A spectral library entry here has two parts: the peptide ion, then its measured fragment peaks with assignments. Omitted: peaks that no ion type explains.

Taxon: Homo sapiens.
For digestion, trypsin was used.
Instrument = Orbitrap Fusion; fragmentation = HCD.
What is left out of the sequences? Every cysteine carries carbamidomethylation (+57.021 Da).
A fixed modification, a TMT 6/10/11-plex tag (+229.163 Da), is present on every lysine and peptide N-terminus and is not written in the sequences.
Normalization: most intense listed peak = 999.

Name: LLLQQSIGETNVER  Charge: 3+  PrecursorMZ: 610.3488
(158.092,54) "y1-NH3"
(173.129,121) "SI-CO internal"
(175.119,327) "y1"
(187.071,89) "GE internal"
(198.087,125) "QS-H2O internal"
(201.124,53) "SI internal"
(216.098,98) "QS internal"
(230.170,432) "cleaved tag"
(242.150,49) "LQ internal"
(287.136,56) "y2-NH3"
(304.162,69) "y2"
(315.259,79) "a1"
(343.254,362) "b1"
(403.230,46) "y3"
(428.342,71) "a2"
(456.338,999) "b2"
(500.249,53) "y4-NH3"
(517.275,78) "y4"
(541.427,70) "a3"
(569.421,859) "b3"
(618.319,216) "y5"
(669.485,58) "a4"
(697.480,517) "b4"
(747.361,114) "y6"
(786.376,71) "y7-H2O"
(804.383,895) "y7"
(825.541,113) "b5"
(894.558,149) "b6-H2O"
(912.576,84) "b6"
(917.467,196) "y8"
(1004.495,204) "y9"
(1132.566,49) "y10"
Posterior probability: 99%

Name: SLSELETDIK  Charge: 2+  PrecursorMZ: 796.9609
(230.170,999) "cleaved tag"
(289.206,112) "a1"
(317.201,426) "b1"
(376.275,435) "y1"
(402.289,89) "a2"
(430.287,229) "b2"
(489.360,793) "y2"
(517.318,212) "b3"
(604.385,103) "y3"
(618.364,160) "a4"
(628.351,39) "b4-H2O"
(646.358,476) "b4"
(705.432,217) "y4"
(731.451,62) "a5"
(759.441,251) "b5"
(787.950,96) "p-H2O++"
(860.495,51) "a6"
(888.486,300) "b6"
(947.566,151) "y6"
(989.532,77) "b7"
(1076.596,82) "y7"
(1086.548,84) "b8-H2O"
(1104.559,668) "b8"
(1163.637,172) "y8"
(1217.641,128) "b9"
Posterior probability: 99%